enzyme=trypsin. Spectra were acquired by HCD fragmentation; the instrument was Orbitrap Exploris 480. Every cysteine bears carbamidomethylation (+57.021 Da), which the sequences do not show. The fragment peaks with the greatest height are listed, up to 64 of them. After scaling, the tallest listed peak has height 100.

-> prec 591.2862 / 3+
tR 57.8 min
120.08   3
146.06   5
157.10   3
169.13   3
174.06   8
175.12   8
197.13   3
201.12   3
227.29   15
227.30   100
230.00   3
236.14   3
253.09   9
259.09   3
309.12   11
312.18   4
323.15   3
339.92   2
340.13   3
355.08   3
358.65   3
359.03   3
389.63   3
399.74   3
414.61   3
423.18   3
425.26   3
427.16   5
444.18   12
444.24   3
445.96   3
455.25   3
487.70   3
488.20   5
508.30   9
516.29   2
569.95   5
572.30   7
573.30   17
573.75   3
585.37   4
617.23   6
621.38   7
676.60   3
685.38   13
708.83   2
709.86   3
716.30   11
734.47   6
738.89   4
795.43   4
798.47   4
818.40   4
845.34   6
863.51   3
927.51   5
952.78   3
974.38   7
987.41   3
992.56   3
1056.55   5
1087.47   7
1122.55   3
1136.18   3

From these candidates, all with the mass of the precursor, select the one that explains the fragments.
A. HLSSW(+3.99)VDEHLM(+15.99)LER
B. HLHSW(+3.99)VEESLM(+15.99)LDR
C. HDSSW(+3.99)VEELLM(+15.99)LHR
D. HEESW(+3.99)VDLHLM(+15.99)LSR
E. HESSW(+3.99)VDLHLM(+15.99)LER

Answer: C, HDSSW(+3.99)VEELLM(+15.99)LHR. Tally of matched b and y ions: 1 for A, 1 for B, 21 for C, 2 for D and 5 for E.

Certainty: fairly confident, 90%
Matched peaks: 175.12 = y1, 253.09 = b2, 309.12 = b5++, 312.18 = y2, 340.13 = b3, 358.65 = b6++, 399.74 = y6++, 423.18 = b7++, 425.26 = y3, 427.16 = b4, 455.25 = y7-H2O++, 487.70 = b8++, 508.30 = y4-CH4SO, 569.95 = prec-CH4SO+++, 572.30 = y4, 617.23 = b5, 621.38 = y5-CH4SO, 685.38 = y5, 716.30 = b6, 734.47 = y6-CH4SO, 798.47 = y6, 845.34 = b7, 863.51 = y7-CH4SO, 927.51 = y7, 974.38 = b8, 992.56 = y8-CH4SO, 1056.55 = y8, 1087.47 = b9